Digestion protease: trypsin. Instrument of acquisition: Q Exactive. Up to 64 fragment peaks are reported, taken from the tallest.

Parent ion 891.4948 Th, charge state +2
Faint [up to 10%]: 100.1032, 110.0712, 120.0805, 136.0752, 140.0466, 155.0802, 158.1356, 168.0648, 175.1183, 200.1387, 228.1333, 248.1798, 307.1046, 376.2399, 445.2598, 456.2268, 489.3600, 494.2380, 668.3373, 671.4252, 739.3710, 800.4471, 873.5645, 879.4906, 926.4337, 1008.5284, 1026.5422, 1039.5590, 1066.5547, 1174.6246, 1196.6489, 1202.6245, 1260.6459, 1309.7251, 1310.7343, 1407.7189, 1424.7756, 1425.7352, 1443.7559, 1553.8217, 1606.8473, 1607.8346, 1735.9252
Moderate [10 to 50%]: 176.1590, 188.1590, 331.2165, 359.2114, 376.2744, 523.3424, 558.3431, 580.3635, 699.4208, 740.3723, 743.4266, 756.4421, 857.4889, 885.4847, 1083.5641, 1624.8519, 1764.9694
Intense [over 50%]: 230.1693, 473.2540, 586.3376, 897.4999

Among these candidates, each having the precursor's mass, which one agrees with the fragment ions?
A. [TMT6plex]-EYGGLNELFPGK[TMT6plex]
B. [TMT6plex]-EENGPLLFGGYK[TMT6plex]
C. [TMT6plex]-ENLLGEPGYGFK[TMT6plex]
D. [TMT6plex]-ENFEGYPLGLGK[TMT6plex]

Option C, [TMT6plex]-ENLLGEPGYGFK[TMT6plex].

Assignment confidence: 0.99
Peak labels: immonium F (120.0805); immonium Y (136.0752); internal PG (155.0802); internal NL-CO (200.1387); internal NL (228.1333); tag ion (230.1693); a1 (331.2165); b1 (359.2114); y1 (376.2744); a2 (445.2598); b2-NH3 (456.2268); b2 (473.2540); y2 (523.3424); a3 (558.3431); y3 (580.3635); b3 (586.3376); a4 (671.4252); b4 (699.4208); y4 (743.4266); b5 (756.4421); y5 (800.4471); a6 (857.4889); b6 (885.4847); y6 (897.4999); y7-H2O (1008.5284); y7 (1026.5422); b8 (1039.5590); y8 (1083.5641); a9 (1174.6246); y9 (1196.6489); b9 (1202.6245); y10 (1309.7251)